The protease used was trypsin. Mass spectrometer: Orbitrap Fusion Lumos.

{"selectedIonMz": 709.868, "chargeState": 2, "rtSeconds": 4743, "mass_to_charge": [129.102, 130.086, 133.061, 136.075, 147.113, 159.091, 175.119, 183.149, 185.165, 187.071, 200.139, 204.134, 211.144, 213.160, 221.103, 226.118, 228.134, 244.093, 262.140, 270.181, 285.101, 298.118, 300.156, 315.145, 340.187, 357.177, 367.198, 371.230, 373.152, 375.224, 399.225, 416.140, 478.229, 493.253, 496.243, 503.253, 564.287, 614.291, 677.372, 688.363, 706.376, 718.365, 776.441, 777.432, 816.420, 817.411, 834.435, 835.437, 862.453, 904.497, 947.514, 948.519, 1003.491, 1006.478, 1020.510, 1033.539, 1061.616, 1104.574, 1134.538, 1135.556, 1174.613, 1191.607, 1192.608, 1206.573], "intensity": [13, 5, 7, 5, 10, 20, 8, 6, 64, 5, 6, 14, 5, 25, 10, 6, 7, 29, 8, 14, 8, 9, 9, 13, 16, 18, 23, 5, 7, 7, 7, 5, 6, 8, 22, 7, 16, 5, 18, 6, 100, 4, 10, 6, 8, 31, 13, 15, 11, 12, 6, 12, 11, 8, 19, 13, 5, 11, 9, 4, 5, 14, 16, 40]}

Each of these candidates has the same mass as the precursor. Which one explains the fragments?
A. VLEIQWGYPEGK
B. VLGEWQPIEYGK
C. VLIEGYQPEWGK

B fits best.

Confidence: high, 99%
Peak labels: y1-H2O at 129.102 | y1-NH3 at 130.086 | immonium Y at 136.075 | y1 at 147.113 | immonium W at 159.091 | int PI-CO at 183.149 | a2 at 185.165 | int GE at 187.071 | y2 at 204.134 | int PI at 211.144 | b2 at 213.160 | int QP at 226.118 | b3 at 270.181 | int LGE at 300.156 | int WQ at 315.145 | int PIE at 340.187 | y3 at 367.198 | a4 at 371.230 | int GEW at 373.152 | b4 at 399.225 | y4-H2O at 478.229 | y4 at 496.243 | int PIEY at 503.253 | y6-H2O at 688.363 | y6 at 706.376 | y7-H2O at 816.420 | y7-NH3 at 817.411 | y7 at 834.435 | y8-NH3 at 1003.491 | y8 at 1020.510 | y10 at 1206.573